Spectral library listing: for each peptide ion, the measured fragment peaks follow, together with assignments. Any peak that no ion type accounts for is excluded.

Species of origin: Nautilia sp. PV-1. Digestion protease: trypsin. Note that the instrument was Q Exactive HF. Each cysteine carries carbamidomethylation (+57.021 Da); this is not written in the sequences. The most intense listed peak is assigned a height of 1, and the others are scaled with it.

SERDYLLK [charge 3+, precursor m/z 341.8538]
	129.102;0.913 [y1-H2O]
	130.086;0.830 [y1-NH3]
	136.076;0.959 [Imm-Y]
	147.113;1.000 [y1]
	189.087;0.182 [a2]
	242.186;0.119 [y2-H2O]
	260.197;0.539 [y2]
	373.281;0.144 [y3]
	401.177;0.101 [internal ERD]
	404.239;0.131 [y6++]
	468.761;0.152 [y7++]
	470.198;0.111 [b4-H2O]
	488.209;0.438 [b4]
	548.284;0.128 [internal RDYL]
	564.240;0.126 [internal ERDY]
	623.278;0.181 [a5]
	651.273;0.327 [b5]
Certainty: almost certain, 99%

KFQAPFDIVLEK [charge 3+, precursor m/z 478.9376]
	120.081;1.000 [Imm-F]
	129.102;0.621 [y1-H2O]
	130.086;0.195 [y1-NH3]
	147.113;0.299 [y1]
	276.155;0.147 [y2]
	360.155;0.215 [internal PFD]
	389.238;0.282 [y3]
	475.265;0.783 [b4]
	480.772;0.164 [y8++]
	488.306;0.501 [y4]
	716.416;0.261 [y6]
Certainty: almost certain, 99%